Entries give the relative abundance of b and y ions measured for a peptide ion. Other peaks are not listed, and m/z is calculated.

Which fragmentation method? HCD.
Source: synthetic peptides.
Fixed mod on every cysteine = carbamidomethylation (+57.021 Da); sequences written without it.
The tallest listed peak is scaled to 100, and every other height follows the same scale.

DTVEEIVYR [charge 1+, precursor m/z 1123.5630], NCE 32
175.119	43	y1
217.082	5	b2
316.150	10	b3
338.182	13	y2
437.251	10	y3
445.193	28	b4
550.335	47	y4
574.235	71	b5
679.377	43	y5
687.320	30	b6
786.388	8	b7
808.420	3	y6
907.488	6	y7
1008.536	100	y8

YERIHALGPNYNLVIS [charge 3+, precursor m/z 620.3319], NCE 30
106.050	4	y1
110.071	1	immonium H
219.134	23	y2
293.113	1	b2
318.202	1	y3
350.182	1	b5++
385.701	1	b6++
442.243	1	b7++
449.214	1	b3
470.754	3	b8++
519.280	1	b9++
562.298	3	b4
576.301	21	b10++
657.833	23	b11++
699.357	5	b5
714.855	100	b12++
770.394	5	b6
771.397	69	b13++
820.931	18	b14++
877.473	1	b15++
883.478	8	b7
940.500	3	b8
1151.596	1	b10
1314.659	1	b11
1428.702	1	b12

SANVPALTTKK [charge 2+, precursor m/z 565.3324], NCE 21
147.113	2	y1
159.076	5	b2
273.119	27	b3
275.208	1	y2
372.188	38	b4
376.255	1	y3
379.742	2	y7++
429.276	1	y8++
469.241	1	b5
477.303	2	y4
486.298	18	y9++
521.816	2	y10++
590.387	1	y5
653.362	1	b7
661.424	2	y6
758.477	100	y7
857.545	6	y8
971.588	5	y9
983.552	1	b10

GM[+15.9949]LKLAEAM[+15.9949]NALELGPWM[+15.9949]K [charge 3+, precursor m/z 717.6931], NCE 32
147.113	43	y1
205.064	24	b2
294.148	26	y2
318.148	10	b3
415.726	16	b8++
480.228	15	y3
489.243	34	b9++
546.265	24	b10++
559.327	8	b5
577.280	54	y4
581.783	75	b11++
630.364	19	b6
634.302	100	y5
747.386	71	y6
759.407	36	b7
830.444	59	b8
876.428	54	y7
977.479	17	b9
989.512	59	y8
1060.550	20	y9
1091.522	8	b10
1162.559	9	b11
1174.593	11	y10

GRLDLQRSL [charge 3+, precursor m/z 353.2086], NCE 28
132.102	9	y1
214.130	12	b2
219.134	4	y2
221.624	1	b4++
278.166	2	b5++
327.214	10	b3
375.235	29	y3
420.246	7	b7++
442.241	100	b4
463.762	12	b8++
503.294	53	y4
555.325	10	b5
616.378	6	y5
683.383	3	b6

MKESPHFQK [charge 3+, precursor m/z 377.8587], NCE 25
147.113	15	y1
260.143	8	b2
275.171	6	y2
280.153	5	y4++
328.679	25	y5++
355.668	7	b6++
372.195	20	y6++
389.185	4	b3
422.240	30	y3
429.202	2	b7++
436.717	29	y7++
476.217	1	b4
493.232	4	b8++
500.764	100	y8++
559.299	15	y4
656.352	25	y5
710.329	2	b6
743.383	21	y6
857.397	1	b7
872.426	19	y7

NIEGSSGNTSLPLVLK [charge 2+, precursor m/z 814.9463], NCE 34
147.113	49	y1
228.134	56	b2
260.197	35	y2
357.177	27	b3
359.265	17	y3
569.402	100	y5
682.486	15	y6
769.518	13	y7
1041.630	17	y10
1128.662	12	y11
1215.694	9	y12
1272.716	25	y13
1401.758	18	y14

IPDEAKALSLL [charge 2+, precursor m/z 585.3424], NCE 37
132.102	100	y1
211.144	24	b2
245.186	62	y2
326.171	5	b3
332.218	7	y3
363.195	7	b7++
455.214	7	b4
463.253	22	b9++
519.795	8	b10++
526.251	9	b5
528.800	59	y10++
644.434	14	y6
654.346	16	b6
715.471	19	y7
725.383	52	b7
844.514	27	y8
925.499	51	b9
959.541	50	y9
1038.583	9	b10
1056.594	23	y10

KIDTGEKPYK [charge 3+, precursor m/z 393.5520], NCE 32
147.113	56	y1
204.118	8	y3++
268.166	6	y4++
310.176	41	y2
357.213	6	b3
361.198	9	y6++
407.229	100	y3
411.721	40	y7++
435.240	6	b8++
469.235	16	y8++
515.282	5	b5
516.772	18	b9++
525.777	12	y9++
535.324	16	y4
644.325	10	b6
664.366	12	y5
721.388	27	y6
772.420	6	b7
822.436	20	y7
937.463	25	y8

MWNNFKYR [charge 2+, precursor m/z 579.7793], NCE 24
175.119	12	y1
318.127	45	b2
338.182	16	y2
421.219	17	y6++
432.170	7	b3
466.277	9	y3
514.259	52	y7++
546.213	3	b4
613.346	14	y4
693.281	5	b5
727.389	21	y5
821.376	3	b6
841.432	100	y6
984.440	4	b7
1027.511	23	y7

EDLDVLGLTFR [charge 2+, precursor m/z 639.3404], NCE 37
175.119	18	y1
245.077	36	b2
322.187	8	y2
358.161	6	b3
423.235	16	y3
473.188	12	b4
536.319	10	y4
572.256	2	b5
593.341	100	y5
706.425	95	y6
742.362	1	b7
805.493	37	y7
920.520	38	y8
1033.604	10	y9
1148.631	2	y10

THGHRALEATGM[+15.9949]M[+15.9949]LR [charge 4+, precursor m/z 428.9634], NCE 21
175.119	21	y1
218.123	8	y3++
239.114	18	b2
288.203	32	y2
291.641	25	y4++
301.491	3	b8+++
320.151	28	y5++
325.170	8	b9+++
358.853	8	b10+++
370.675	10	y6++
377.860	3	b11+++
387.212	3	b7++
426.872	14	b12+++
435.238	79	y3
451.733	37	b8++
487.252	99	b9++
492.247	3	y13+++
537.776	26	b10++
566.286	100	b11++
582.274	26	y4
639.295	48	y5
639.804	26	b12++
713.322	6	b13++

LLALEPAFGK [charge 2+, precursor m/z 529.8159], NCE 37
147.113	8	y1
204.134	14	y2
227.175	53	b2
298.213	15	b3
351.203	37	y3
422.240	8	y4
519.293	100	y5
648.335	11	y6
761.419	11	y7
832.456	30	y8
945.540	4	y9

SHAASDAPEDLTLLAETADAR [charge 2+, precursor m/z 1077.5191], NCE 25
225.098	40	b2
246.156	16	y2
296.135	25	b3
367.172	21	b4
569.231	28	b6
640.269	74	b7
662.310	8	y6
733.348	23	y7
846.432	21	y8
959.516	11	y9
1034.003	10	y20++
1060.563	9	y10
1094.475	12	b11
1173.647	12	y11
1195.523	8	b12
1288.674	9	y12
1308.607	8	b13
1421.691	16	b14
1492.728	11	b15
1514.770	100	y14
1585.807	31	y15
1621.770	9	b16
1700.834	15	y16
1787.866	20	y17
1858.903	18	y18
1908.882	10	b19
1929.940	15	y19